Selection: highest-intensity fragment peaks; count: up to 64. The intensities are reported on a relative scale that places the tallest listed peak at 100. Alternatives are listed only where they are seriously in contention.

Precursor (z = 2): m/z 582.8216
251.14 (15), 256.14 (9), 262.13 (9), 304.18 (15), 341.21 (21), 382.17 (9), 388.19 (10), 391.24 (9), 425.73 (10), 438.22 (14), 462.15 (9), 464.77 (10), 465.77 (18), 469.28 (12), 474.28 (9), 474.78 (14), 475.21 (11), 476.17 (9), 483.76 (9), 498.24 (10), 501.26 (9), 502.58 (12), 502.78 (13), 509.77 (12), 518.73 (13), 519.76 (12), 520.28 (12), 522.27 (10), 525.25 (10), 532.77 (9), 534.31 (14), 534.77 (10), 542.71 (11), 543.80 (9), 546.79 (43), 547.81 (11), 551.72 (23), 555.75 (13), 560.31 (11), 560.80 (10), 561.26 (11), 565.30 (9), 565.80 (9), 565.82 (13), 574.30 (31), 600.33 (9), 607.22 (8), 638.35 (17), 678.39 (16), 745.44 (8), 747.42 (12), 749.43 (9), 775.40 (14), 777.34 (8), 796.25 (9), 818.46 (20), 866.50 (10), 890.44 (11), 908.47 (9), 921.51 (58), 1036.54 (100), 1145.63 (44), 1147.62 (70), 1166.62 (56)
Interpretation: KDGSVIRFDK (almost certain)
Mods: none
Error: -1.1 ppm
Intensity explained: 23%
Protein: Large ribosomal subunit protein uL14 (rplN, B8H4E4)
Residues: 72-81
Organism: Caulobacter vibrioides
Peak annotations:
m/z 388.19: b4+
m/z 501.26: b9-NH3++
m/z 509.77: b9++
m/z 574.30: prec-NH3++
m/z 600.33: b6+
m/z 678.39: y5+
m/z 921.51: y8+
m/z 1036.54: y9+

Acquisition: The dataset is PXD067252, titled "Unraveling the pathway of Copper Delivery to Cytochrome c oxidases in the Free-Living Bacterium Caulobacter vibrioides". Sampled organism(s): Caulobacter vibrioides NA1000. Conditions of this sample: strain: NA1000; material: whole cells. Digestion enzyme: trypsin. Instrument = timsTOF Pro.